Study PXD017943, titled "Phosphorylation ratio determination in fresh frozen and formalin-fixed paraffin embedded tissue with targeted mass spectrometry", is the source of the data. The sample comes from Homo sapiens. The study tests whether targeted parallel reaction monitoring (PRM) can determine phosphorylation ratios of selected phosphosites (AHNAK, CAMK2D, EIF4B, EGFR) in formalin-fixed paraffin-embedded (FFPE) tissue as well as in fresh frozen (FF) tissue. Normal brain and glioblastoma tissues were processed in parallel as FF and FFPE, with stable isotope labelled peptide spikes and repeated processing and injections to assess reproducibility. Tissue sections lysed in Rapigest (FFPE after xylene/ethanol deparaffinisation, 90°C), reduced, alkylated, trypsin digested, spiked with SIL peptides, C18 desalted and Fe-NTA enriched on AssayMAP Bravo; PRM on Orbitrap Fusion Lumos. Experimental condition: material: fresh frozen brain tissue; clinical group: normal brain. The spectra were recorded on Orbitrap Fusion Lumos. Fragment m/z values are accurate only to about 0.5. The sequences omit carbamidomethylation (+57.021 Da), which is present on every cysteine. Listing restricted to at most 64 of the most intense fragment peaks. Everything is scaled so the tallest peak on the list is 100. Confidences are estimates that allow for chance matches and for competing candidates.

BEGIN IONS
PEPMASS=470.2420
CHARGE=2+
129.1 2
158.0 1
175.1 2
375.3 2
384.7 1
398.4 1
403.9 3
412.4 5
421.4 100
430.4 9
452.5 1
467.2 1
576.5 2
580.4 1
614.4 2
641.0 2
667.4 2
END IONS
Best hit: KVAERT(ph)R
Assignment confidence: 0.99
Other contenders: none
Elemental formula: C35H67N14O14P | Share of listed intensity explained: 77% | Neutral mass: 938.469 Da | Order not shown by the fragments: K1-T6
Peak assignments:
175.1  y(1)
421.4  precursor-98^2+
614.4  y(5)-98
667.4  b(6)-98